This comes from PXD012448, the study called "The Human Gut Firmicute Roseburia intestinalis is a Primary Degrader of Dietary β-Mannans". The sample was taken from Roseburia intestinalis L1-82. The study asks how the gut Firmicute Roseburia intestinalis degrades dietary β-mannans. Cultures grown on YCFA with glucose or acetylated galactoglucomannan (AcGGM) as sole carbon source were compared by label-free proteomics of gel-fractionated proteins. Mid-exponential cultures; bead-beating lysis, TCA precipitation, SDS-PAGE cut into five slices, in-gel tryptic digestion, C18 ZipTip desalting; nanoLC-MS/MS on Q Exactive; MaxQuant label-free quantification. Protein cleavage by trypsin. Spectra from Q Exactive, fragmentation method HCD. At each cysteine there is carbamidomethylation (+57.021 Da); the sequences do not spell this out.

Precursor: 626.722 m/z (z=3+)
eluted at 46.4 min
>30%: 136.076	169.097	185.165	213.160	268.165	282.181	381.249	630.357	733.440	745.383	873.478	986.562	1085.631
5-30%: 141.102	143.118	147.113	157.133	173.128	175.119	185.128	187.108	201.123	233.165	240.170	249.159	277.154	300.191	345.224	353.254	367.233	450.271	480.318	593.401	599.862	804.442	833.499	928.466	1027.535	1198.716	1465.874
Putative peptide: IVSIPAVIVLKDGVEVAR
Reliability: very high
Other candidates: none found
Modified residues: none; Explained intensity: 81%; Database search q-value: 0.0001; Neutral mass: 1877.144 Da
Peaks accounted for: {"a2": 185.165, "PAV internal": 268.165, "y14(2+)": 733.440, "b2": 213.160, "y7": 745.383, "y6": 630.357, "PA internal": 169.097, "y8": 873.478, "b3-18": 282.181, "y9": 986.562, "IPAV internal": 381.249, "y10": 1085.631, "PAVIV internal": 480.318, "y11": 1198.716, "SI-28 internal": 173.128, "b3": 300.191, "y1": 175.119, "y16(2+)": 833.499, "PA-28 internal": 141.102, "y11(2+)": 599.862, "SI internal": 201.123, "VS internal": 187.108, "y14": 1465.874, "PAVIVL internal": 593.401, "y3": 345.224}